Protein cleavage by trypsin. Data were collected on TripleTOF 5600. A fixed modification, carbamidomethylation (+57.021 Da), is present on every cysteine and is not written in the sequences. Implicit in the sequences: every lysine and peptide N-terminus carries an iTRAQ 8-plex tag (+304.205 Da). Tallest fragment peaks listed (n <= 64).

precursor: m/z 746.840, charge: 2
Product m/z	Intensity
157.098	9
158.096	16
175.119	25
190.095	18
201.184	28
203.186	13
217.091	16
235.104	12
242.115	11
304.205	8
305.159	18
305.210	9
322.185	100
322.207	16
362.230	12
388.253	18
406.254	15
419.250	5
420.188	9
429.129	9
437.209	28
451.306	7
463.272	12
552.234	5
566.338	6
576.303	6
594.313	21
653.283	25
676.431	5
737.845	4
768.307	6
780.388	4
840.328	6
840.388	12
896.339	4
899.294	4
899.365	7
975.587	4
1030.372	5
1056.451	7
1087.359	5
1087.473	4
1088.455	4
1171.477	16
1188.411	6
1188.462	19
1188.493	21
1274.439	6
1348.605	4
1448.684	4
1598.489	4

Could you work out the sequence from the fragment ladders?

The neutral mass is 1491.665 Da for the 2+ precursor at m/z 746.840.

y series, reading in from the C-terminus, initial value water plus a proton (19.018):
y1 175.119: +156.101 = R
y2 322.185: +147.066 = F
y3 437.209: +115.024 = D
y4 552.234: +115.025 = D
y5 653.283: +101.049 = T
y6 768.307: +115.024 = D
y8 1030.372: +262.065 = tentatively D + M(+15.99), or M + M, order unknown
Delta (MH+ - last y): 462.30 = a gap that this step does not resolve

From the N-terminus, the b series, with one proton (1.007) as its origin:
b1 406.254: +405.247 = T with the terminal +304.21
b2 463.272: +57.018 = G
b3 594.313: +131.041 = M
b5 840.388: +246.075 = tentatively D + M, order unknown
b7 1056.451: +216.063 = tentatively D + T, or E + S, order unknown
b8 1171.477: +115.026 = D
From the end of the b ladder to the whole peptide (MH+, less water): 303.19 = tentatively F + R, order unknown

From b 594.313, y 768.307 and the neutral mass: 131.06 = M

Matched peptide: TGMMDTDDFR. Calculated mass: 1491.664 Da.

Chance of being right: 0.99
Peaks accounted for: [(175.119, "y1"), (322.185, "y2"), (437.209, "y3"), (552.234, "y4"), (653.283, "y5"), (768.307, "y6"), (1030.372, "y8"), (406.254, "b1"), (463.272, "b2"), (594.313, "b3"), (840.388, "b5"), (1056.451, "b7"), (1171.477, "b8"), (305.159, "y2-NH3"), (420.188, "y3-NH3"), (576.303, "b3-H2O"), (305.210, "whole tag")]